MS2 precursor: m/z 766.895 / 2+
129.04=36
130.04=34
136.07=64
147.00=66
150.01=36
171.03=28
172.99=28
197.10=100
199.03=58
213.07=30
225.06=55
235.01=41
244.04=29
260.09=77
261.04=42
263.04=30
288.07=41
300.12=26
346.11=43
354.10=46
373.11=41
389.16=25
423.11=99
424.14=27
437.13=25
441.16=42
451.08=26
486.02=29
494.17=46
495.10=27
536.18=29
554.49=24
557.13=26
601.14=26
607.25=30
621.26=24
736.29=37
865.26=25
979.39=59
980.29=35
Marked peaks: 147.00 is y1 +K; 260.09 is y2 +L; 423.11 is y3 +Y; 494.17 is y4 +A; 607.25 is y5 +L; 736.29 is y6 +E; 865.26 is y7 +E; 979.39 is y8 +N; 225.06 is b2 +[Gln->pyro-Glu]-QI; 354.10 is b3 +E; 441.16 is b4 +S; 129.04 is y1-H2O; 536.18 is b5-H2O; 197.10 is a2; 136.07 is immonium Y; 980.29 is y8 13C
Assignment: [Gln->pyro-Glu]-QIESLNEELAYLK
How sure: very high, 99%
Modified residues: cyclisation to pyroglutamate on the N-terminus
Molecular formula: C69H109N15O24
Cleavages seen: 11 of 12
Neutral mass: 1531.775 Da
Residues the ladder does not order: Q1-I2

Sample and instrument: Sample species: Mus musculus. These spectra were measured on Orbitrap Fusion Lumos. Fragments were measured at unit resolution, so match them within 0.5 m/z.